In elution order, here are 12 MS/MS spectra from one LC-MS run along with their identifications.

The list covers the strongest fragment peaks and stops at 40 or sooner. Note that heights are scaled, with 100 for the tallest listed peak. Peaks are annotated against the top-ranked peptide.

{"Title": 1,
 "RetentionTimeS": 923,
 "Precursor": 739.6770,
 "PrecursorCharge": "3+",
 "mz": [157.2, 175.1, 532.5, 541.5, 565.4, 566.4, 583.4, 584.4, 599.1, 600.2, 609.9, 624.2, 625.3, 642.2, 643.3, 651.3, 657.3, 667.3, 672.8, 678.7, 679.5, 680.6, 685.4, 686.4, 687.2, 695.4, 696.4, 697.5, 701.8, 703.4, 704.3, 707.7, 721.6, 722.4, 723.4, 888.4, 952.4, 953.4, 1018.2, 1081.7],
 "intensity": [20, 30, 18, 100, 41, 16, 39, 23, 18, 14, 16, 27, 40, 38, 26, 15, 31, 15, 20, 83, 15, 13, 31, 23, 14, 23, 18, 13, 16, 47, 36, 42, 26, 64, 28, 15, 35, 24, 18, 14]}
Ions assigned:
- y4, 532.5
- y9, 1081.7
- y9^2, 541.5
- y10^2 +D, 599.1
- y17^3, 678.7
- b13^2, 721.6
- a2, 157.2
First choice: AIPGM(ox)YNEEDPHADEKKEK
Reliability: 90%
Alternatives: none close
Formula: C94H145N25O35S; From protein: Alpha-1,4 glucan phosphorylase (TGME49_310670, S8EYF4); Species: Toxoplasma gondii; Measured neutral mass: 2216.009 Da

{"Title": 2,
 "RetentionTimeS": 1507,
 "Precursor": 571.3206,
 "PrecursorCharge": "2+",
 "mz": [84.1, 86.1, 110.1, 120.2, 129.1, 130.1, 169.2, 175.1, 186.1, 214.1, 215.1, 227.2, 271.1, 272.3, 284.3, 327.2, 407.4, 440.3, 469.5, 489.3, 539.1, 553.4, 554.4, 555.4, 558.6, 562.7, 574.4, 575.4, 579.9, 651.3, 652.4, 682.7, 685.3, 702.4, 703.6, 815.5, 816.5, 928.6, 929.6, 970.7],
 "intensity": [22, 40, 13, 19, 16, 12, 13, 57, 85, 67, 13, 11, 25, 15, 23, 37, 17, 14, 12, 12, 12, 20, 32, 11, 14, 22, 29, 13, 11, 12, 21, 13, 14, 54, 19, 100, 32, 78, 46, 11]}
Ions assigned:
- y1 +R, 175.1
- y5, 574.4
- y6 +Q, 702.4
- y7 +L, 815.5
- y8 +I, 928.6
- b2 +NV, 214.1
- b3 +I, 327.2
- b4 +L, 440.3
- y6-NH3, 685.3
- a2, 186.1
- prec-H2O^2, 562.7
- imm(L/I), 86.1
- y5 iso1, 575.4
- y7 iso1, 816.5
- y8 iso1, 929.6
First choice: NVILQQEAAR
Reliability: 99%
Alternatives: none close
Formula: C48H84N16O16; From protein: Transmembrane protein (TGME49_226690, S8G627); Species: Toxoplasma gondii; Measured neutral mass: 1140.627 Da

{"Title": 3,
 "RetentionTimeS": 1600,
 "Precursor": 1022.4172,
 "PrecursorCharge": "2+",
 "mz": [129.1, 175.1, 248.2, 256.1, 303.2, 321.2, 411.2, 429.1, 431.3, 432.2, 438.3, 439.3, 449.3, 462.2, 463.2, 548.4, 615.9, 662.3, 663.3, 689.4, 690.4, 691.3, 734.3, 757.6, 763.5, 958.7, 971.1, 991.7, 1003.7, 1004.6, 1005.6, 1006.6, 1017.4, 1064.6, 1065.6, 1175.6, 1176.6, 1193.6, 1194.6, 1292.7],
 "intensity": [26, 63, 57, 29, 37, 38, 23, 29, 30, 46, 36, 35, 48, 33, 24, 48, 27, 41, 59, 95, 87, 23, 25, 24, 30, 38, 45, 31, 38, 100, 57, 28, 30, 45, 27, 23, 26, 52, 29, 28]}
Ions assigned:
- y3 +SSK, 321.2
- y4 +Q, 449.3
- y5 +V, 548.4
- y7 +SQ, 763.5
- y10 +GDE, 1064.6
- y11 +E, 1193.6
- y12 +V, 1292.7
- y1-H2O, 129.1
- y3-H2O, 303.2
- y4-NH3, 432.2
- y11-H2O, 1175.6
- y11-NH3, 1176.6
- b4-H2O, 429.1
- b7-H2O, 734.3
- y10 iso1, 1065.6
- y11 iso1, 1194.6
First choice: EDDSASM(ox)VEGDESQVQSSK
Reliability: 90%
Alternatives: none close
Formula: C78H126N22O40S; From protein: Omega secalin, putative (TGME49_231960, S8EZU9); Species: Toxoplasma gondii; Measured neutral mass: 2042.820 Da

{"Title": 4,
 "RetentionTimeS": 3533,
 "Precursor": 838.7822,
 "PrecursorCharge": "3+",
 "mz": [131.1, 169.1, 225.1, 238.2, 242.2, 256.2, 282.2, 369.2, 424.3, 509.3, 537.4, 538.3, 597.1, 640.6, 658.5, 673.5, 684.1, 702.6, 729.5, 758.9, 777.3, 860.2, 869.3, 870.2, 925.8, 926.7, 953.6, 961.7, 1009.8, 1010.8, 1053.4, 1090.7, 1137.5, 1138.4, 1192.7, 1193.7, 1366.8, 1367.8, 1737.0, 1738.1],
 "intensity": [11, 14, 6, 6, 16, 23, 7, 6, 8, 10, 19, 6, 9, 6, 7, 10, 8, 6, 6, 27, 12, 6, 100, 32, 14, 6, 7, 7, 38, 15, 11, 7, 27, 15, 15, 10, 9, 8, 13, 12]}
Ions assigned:
- y6, 658.5
- y7 +A, 729.5
- y9 +SH, 953.6
- y12 +PAA, 1192.7
- y12^2, 597.1
- y14 +SS, 1366.8
- y14^2, 684.1
- y16^2 +SV, 777.3
- y18 +PS, 1737.0
- y18^2, 869.3
- y19^2 +L, 925.8
- y21^2 +PA, 1009.8
- y21^3, 673.5
- y22^2 +S, 1053.4
- y22^3, 702.6
- y24^2 +PA, 1137.5
- b2 +LQ, 242.2
- y2-H2O, 256.2
- y3-H2O, 369.2
- y18-H2O^2, 860.2
- b2-NH3, 225.1
- y12 iso1, 1193.7
- y14 iso1, 1367.8
- y18 iso1, 1738.1
First choice: LQPASPALPSSVSSPAASHASSPLVR
Reliability: 90%
Alternatives: none close
Formula: C109H180N32O36; From protein: Uncharacterized protein (TGME49_202220, S8F387); Species: Toxoplasma gondii; Measured neutral mass: 2513.325 Da

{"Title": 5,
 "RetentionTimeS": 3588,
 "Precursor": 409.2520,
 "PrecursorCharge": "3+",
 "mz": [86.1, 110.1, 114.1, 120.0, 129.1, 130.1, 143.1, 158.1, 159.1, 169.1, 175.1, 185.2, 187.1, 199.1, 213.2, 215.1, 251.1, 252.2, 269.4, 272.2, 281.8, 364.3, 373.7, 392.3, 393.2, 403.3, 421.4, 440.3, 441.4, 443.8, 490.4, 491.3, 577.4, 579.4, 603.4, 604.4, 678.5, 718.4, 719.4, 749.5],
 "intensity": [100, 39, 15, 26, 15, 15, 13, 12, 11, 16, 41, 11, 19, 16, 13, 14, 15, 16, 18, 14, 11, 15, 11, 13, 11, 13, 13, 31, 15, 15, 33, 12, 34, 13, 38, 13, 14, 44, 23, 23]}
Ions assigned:
- y1 +R, 175.1
- y5, 579.4
- y6 +V, 678.5
- y7 +A, 749.5
- y8^2 +H, 443.8
- b7, 718.4
- y1-NH3, 158.1
- y3-NH3, 392.3
- a2, 199.1
- prec-H2O^3, 403.3
- imm(L/I), 86.1
- imm(H), 110.1
- imm(F), 120.0
- b7 iso1, 719.4
First choice: ILLHAVAVFSR
Reliability: 99%
Alternatives: none close
Formula: C58H96N16O13; From protein: Uncharacterized protein (TGME49_228770, S8F1K1); Species: Toxoplasma gondii; Measured neutral mass: 1224.734 Da

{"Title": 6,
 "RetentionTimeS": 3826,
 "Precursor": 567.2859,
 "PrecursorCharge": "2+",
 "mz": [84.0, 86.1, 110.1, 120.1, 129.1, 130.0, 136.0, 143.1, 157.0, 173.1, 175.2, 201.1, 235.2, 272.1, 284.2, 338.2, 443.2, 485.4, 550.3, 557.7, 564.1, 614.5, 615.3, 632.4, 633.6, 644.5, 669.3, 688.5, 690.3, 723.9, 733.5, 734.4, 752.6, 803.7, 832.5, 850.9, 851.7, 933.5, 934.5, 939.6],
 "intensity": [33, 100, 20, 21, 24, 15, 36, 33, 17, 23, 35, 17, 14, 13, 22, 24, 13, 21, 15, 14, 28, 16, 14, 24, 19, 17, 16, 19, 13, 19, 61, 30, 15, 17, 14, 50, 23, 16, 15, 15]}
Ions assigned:
- y1 +R, 175.2
- y3 +YF, 485.4
- y4 +F, 632.4
- y5 +T, 733.5
- y6 +V, 832.5
- y7 +T, 933.5
- b2 +EA, 201.1
- b3-H2O, 284.2
- a2, 173.1
- imm(F), 120.1
- imm(Y), 136.0
- y5 iso1, 734.4
First choice: EATVTFYFR
Reliability: 99%
Alternatives: none close
Formula: C54H76N12O15; From protein: Arginyl-tRNA synthetase (TGME49_270690, S8GIW4); Species: Toxoplasma gondii; Measured neutral mass: 1132.557 Da

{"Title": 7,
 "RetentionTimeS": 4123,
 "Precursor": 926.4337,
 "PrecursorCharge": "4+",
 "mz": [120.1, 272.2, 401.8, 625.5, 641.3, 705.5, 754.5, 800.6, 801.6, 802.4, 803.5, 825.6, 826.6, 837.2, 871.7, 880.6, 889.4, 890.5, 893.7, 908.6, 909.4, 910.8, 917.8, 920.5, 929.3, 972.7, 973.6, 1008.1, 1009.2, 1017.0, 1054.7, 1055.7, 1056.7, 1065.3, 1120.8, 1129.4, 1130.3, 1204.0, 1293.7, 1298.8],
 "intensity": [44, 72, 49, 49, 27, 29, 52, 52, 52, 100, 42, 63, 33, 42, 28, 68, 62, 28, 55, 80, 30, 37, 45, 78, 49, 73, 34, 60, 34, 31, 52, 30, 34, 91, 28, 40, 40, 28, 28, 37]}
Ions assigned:
- y6, 705.5
- y7 +P, 802.4
- y7^2, 401.8
- y8 +S, 889.4
- y17^2, 893.7
- y18^2 +A, 929.3
- y19^2 +S, 972.7
- y20^2 +A, 1008.1
- y21^2 +N, 1065.3
- y22^2 +E, 1129.4
- b5, 625.5
- b6 +E, 754.5
- b7 +A, 825.6
- b9 +TQ, 1054.7
- b11 +ED, 1298.8
- b15^2, 880.6
- y22-H2O^2, 1120.8
- b8-H2O, 908.6
- b15-H2O^2, 871.7
- imm(F), 120.1
- y7 iso1, 803.5
- b7 iso1, 826.6
- y8 iso1, 890.5
- b8-H2O iso1, 909.4
- b9 iso1, 1055.7
First choice: RLLLEEATQEDFENASALSSHNEGTASPSGQEER
Reliability: 90%
Alternatives: none close
Formula: C152H240N46O62; From protein: Transmembrane protein (TGRH88_001340, A0A7J6KEW0); Species: Toxoplasma gondii; Measured neutral mass: 3701.706 Da

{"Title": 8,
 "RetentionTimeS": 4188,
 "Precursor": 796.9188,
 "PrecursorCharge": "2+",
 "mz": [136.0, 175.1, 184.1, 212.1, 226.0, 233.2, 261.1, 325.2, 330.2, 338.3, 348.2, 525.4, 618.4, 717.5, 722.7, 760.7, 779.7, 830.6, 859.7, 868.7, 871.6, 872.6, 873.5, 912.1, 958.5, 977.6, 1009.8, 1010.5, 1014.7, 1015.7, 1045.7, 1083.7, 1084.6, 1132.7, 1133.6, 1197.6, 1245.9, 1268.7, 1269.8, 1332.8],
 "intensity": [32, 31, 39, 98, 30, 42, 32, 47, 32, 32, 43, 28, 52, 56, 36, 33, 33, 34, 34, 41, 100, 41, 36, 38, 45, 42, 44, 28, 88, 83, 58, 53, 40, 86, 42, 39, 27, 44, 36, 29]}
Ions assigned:
- y1 +R, 175.1
- y8, 871.6
- y9 +S, 958.5
- y10 +S, 1045.7
- y11 +S, 1132.7
- y12 +I, 1245.9
- y13 +S, 1332.8
- b2 +LF, 261.1
- b3 +S, 348.2
- b3-H2O, 330.2
- a2, 233.2
- y8 iso1, 872.6
- y11 iso1, 1133.6
First choice: LFSISSSPSVALNDR
Reliability: 99%
Alternatives: none close
Formula: C69H113N19O24; From protein: CDP-alcohol phosphatidyltransferase (TGME49_276190, S8FDX8); Species: Toxoplasma gondii; Measured neutral mass: 1591.823 Da

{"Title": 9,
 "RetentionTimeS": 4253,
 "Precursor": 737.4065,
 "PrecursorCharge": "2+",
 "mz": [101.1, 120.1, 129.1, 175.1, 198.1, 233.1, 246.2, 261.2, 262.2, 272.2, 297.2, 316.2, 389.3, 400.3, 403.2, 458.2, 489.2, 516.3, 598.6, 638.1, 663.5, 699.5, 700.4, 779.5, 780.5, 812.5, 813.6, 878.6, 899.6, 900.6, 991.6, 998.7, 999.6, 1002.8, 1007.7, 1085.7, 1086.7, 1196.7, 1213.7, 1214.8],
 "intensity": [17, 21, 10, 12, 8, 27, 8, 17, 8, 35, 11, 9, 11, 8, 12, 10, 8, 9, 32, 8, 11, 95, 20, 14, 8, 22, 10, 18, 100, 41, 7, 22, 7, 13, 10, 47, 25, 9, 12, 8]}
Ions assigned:
- y1 +R, 175.1
- y2 +A, 246.2
- y4 +NE, 489.2
- y6 +PI, 699.5
- y7 +L, 812.5
- y8 +S, 899.6
- y9 +V, 998.7
- y10 +S, 1085.7
- y11 +Q, 1213.7
- b2 +FL, 261.2
- b3 +Q, 389.3
- y11-NH3, 1196.7
- y11-H2O^2, 598.6
- b4-H2O, 458.2
- a2, 233.1
- y6 iso1, 700.4
- y7 iso1, 813.6
- y8 iso1, 900.6
- y9 iso1, 999.6
- y10 iso1, 1086.7
- y11 iso1, 1214.8
First choice: FLQSVSLPINEAR
Reliability: 99%
Alternatives: none close
Formula: C66H108N18O20; From protein: Uncharacterized protein (TGME49_274160, S8F5F5); Species: Toxoplasma gondii; Measured neutral mass: 1472.798 Da

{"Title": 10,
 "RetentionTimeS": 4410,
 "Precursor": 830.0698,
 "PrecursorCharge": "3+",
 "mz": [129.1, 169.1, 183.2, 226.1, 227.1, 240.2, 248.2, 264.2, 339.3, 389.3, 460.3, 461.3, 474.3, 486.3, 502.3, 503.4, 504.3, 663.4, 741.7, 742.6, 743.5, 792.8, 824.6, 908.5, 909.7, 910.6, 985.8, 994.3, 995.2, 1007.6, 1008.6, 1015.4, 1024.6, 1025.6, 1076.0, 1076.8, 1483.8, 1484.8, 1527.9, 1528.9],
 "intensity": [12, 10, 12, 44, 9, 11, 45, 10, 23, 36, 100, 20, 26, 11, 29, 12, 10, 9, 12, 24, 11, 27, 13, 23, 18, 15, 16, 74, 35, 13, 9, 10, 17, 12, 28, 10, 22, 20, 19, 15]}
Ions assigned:
- y2 +TK, 248.2
- y4 +PD, 460.3
- y7 +FWD, 908.5
- y8 +V, 1007.6
- y12, 1483.8
- y12^2, 742.6
- y17^2, 994.3
- y17^3, 663.4
- y20^3 +PQY, 792.8
- b3 +LPQ, 339.3
- b4 +Y, 502.3
- b13^2, 741.7
- b17^2, 1015.4
- y1-H2O, 129.1
- a2, 183.2
- a4, 474.3
- y4 iso1, 461.3
- b4 iso1, 503.4
- y8 iso1, 1008.6
- y12 iso1, 1484.8
First choice: LPQYPAATYPQNHVFWDPDTK
Reliability: 90%
Alternatives: none close
Formula: C117H162N28O33; From protein: Microtubule associated protein SPM1 (SPM1, S8F1Y1); Species: Toxoplasma gondii; Measured neutral mass: 2487.188 Da

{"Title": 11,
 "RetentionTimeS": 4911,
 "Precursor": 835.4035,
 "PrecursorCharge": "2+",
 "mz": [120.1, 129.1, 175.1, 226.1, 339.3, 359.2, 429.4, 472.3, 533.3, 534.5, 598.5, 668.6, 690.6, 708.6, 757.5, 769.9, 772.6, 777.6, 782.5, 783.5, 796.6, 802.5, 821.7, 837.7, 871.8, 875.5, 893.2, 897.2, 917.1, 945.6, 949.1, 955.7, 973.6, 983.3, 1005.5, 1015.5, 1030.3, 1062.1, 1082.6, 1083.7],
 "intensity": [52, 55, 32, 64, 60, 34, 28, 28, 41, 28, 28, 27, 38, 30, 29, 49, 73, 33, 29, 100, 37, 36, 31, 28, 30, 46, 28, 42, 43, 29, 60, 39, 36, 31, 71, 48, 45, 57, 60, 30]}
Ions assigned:
- y1 +R, 175.1
- y3 +PS, 359.2
- y4 +L, 472.3
- y7 +FAF, 837.7
- y10 +SSA, 1082.6
- b2 +GA, 129.1
- imm(F), 120.1
- y10 iso1, 1083.7
First choice: GAC(cam)EAVSSAFAFLPSR
Reliability: 90%
Alternatives: none close
Formula: C73H112N20O23S; From protein: Uncharacterized protein (TGME49_258970, S8F418); Species: Toxoplasma gondii; Measured neutral mass: 1668.792 Da

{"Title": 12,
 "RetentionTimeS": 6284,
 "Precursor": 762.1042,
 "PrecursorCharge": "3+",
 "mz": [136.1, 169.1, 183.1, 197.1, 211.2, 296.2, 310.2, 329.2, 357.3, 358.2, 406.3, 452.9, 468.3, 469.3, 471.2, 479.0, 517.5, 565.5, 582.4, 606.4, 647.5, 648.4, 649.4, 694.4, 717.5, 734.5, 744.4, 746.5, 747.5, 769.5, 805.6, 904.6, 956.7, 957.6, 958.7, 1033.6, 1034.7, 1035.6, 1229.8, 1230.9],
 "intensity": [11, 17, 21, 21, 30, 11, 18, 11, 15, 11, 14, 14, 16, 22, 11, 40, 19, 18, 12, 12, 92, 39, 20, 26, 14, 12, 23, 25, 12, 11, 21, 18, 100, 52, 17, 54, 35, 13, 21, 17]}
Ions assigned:
- y6, 647.5
- y7 +V, 746.5
- y9 +PL, 956.7
- y9^2, 479.0
- b6^2, 296.2
- b8 +TL, 805.6
- b9 +V, 904.6
- b9^2, 452.9
- b10 +E, 1033.6
- b10^2, 517.5
- b12 +PV, 1229.8
- b12-H2O^2, 606.4
- y6 iso1, 648.4
- y7 iso1, 747.5
- y9 iso1, 957.6
- b10 iso1, 1034.7
- b12 iso1, 1230.9
First choice: EPLPPGTLVEPVVPLVPFAANK
Reliability: 90%
Alternatives: none close
Formula: C109H174N24O29; From protein: Omega secalin, putative (TGME49_231960, S8EZU9); Species: Toxoplasma gondii; Measured neutral mass: 2283.291 Da

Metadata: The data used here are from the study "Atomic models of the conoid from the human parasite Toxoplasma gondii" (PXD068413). The sample under study is from Toxoplasma gondii. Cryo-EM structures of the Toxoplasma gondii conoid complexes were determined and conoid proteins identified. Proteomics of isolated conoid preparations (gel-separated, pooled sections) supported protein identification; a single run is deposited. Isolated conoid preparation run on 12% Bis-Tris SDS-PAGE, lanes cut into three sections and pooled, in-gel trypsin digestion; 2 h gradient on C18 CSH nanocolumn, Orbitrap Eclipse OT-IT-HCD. The digestion used trypsin. Instrument | Orbitrap Eclipse. Fragment m/z values are accurate only to about 0.5.